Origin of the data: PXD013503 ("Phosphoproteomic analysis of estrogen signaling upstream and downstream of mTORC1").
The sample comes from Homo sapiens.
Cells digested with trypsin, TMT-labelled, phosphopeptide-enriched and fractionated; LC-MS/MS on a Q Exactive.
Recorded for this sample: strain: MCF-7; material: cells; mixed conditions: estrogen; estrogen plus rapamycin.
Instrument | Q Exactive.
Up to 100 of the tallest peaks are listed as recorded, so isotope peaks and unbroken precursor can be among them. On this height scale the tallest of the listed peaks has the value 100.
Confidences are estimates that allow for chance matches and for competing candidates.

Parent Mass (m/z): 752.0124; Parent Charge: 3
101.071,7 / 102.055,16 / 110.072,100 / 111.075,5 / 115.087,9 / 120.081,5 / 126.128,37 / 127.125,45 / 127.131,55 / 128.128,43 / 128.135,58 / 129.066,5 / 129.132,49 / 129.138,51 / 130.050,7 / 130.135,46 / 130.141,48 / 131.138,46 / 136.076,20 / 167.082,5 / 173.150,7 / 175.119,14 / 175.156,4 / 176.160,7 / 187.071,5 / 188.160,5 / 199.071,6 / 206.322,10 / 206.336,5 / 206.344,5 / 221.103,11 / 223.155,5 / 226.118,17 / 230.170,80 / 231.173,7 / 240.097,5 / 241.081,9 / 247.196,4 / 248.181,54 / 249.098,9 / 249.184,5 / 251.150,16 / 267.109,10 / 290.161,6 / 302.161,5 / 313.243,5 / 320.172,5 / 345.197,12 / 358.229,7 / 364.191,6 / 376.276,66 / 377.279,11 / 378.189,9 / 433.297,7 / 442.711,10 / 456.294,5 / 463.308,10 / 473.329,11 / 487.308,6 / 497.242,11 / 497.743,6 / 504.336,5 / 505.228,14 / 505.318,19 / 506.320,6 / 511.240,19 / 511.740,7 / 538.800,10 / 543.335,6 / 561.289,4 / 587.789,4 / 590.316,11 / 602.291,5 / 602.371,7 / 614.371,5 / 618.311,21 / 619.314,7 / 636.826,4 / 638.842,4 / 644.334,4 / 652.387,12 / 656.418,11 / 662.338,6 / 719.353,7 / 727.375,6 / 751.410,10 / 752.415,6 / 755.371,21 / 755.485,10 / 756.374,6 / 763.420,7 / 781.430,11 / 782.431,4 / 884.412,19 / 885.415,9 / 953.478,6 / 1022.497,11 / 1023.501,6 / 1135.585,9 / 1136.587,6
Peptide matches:
  (tmt)-DC(cam)IHEHLS(ph)GDEFEK(tmt)	very high
Mods: a TMT 6/10/11-plex tag on the N-terminus, carbamidomethylation on C2, phosphorylation on S8 and a TMT 6/10/11-plex tag on K14; Calculated monoisotopic mass: 2253.0179 Da; Bonds covered: 11 of 13; Protein: Transcription factor E2F8 (E2F8, A0AVK6); Species: Homo sapiens; Neutral mass: 2253.015 Da; Stretches of unproven order: L7-S8, G9-D10
Identified fragments:
102.055,E immonium
110.072,H immonium
111.075,H immonium iso1
120.081,F immonium
126.128,reporter ion
127.125,reporter ion
127.131,reporter ion
128.128,reporter ion
128.135,reporter ion
129.132,reporter ion
129.138,reporter ion
130.135,reporter ion
130.141,reporter ion
131.138,reporter ion
223.155,int IH-CO
230.170,cleaved tag
231.173,cleaved tag iso1
249.098,int HE-H2O
251.150,int IH
267.109,int HE
345.197,b(1)
376.276,y(1)
377.279,y(1) iso1
378.189,b(4)++
442.711,b(5)++
487.308,y(2)-H2O
505.228,b(2)
505.318,y(2)
506.320,y(2) iso1
511.240,b(6)++
511.740,b(6)++ iso1
590.316,a(3)
602.291,b(8)-H3PO4++
618.311,b(3)
619.314,b(3) iso1
636.826,y(9)-H3PO4++
652.387,y(3)
719.353,precursor-H3PO4+++
727.375,a(4)
755.371,b(4)
756.374,b(4) iso1
763.420,y(4)-H2O
781.430,y(4)
782.431,y(4) iso1
884.412,b(5)
885.415,b(5) iso1
953.478,y(6)
1022.497,y(7)-H3PO4
1023.501,y(7)-H3PO4 iso1
1135.585,y(8)-H3PO4
1136.587,y(8)-H3PO4 iso1